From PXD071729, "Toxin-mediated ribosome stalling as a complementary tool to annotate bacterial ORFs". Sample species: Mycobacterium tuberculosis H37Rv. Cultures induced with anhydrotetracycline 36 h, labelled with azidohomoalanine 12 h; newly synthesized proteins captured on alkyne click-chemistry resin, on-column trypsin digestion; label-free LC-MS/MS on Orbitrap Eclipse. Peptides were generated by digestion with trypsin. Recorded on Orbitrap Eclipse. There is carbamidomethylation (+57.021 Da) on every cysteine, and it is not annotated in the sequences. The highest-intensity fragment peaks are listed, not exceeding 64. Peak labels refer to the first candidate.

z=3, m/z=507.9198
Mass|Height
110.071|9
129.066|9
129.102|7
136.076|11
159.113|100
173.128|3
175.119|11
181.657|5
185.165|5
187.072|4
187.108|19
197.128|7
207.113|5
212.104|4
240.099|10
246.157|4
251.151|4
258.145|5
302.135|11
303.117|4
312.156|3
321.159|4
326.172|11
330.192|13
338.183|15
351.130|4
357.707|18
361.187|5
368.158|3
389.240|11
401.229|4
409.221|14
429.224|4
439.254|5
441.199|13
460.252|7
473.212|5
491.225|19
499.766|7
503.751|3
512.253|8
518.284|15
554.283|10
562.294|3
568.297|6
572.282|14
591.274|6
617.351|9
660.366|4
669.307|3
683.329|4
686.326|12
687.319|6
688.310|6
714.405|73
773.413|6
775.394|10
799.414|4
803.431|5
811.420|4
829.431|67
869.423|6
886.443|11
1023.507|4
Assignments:
175.119	y1
338.183	y2
409.221	y3
572.282	y4
686.326	y5
799.414	y6
886.443	y7
1023.507	y8
512.253	y8^2
321.159	y2-NH3
669.307	y5-NH3
869.423	y7-NH3
240.099	b2-H2O
368.158	b3-H2O
110.071	imm(H)
136.076	imm(Y)
Proposed sequence: EQQLHSLNYAYR, probability 0.99
Elemental formula: C67H100N20O21 | Share of listed intensity explained: 20% | Bond coverage: 8 of 11 | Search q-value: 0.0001 | Source protein: Large ribosomal subunit protein bL20 (rplT, P9WHC5) | Taxon: Mycobacterium tuberculosis | Residues whose order the peaks leave open: E1-L4
Further peaks fit a co-eluting peptide: QLDSIVGER [z=2] - y3 361.187, y4 460.252, y6 660.366, y7 775.394